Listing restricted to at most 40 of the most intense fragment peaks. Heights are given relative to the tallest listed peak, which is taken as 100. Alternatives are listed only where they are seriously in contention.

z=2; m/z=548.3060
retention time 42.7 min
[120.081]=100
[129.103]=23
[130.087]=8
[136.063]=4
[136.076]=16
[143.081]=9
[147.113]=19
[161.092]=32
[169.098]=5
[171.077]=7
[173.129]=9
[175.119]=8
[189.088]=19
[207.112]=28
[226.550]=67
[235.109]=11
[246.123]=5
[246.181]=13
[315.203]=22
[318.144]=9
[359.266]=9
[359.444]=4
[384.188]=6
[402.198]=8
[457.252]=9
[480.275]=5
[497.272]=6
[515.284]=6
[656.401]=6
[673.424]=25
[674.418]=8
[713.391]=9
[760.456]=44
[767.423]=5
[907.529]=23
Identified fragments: 147.113 (y1), 246.181 (y2), 359.266 (y3), 673.424 (y7), 760.456 (y8), 907.529 (y9), 189.088 (b2), 129.103 (y1-18), 130.087 (y1-17), 656.401 (y7-17), 171.077 (b2-18), 318.144 (b3-18), 161.092 (a2), 207.112 (int SF-28), 235.109 (int SF), 120.081 (imm. F)
Proposed peptides: {"TSFSGGSIIVK": "confident"}
Modifications: none
Monoisotopic mass: 1094.5972 Da
Precursor error: +0.2 ppm
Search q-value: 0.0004
Precursor neutral mass: 1094.597 Da

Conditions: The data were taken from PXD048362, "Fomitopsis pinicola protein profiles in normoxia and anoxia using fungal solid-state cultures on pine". Origin (species): Fomitopsis pinicola. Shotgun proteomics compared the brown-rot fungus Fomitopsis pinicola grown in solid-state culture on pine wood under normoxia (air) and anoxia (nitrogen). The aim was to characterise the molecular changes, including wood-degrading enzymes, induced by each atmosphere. Protein digestion was performed with trypsin. Data acquired on Orbitrap Exploris 480.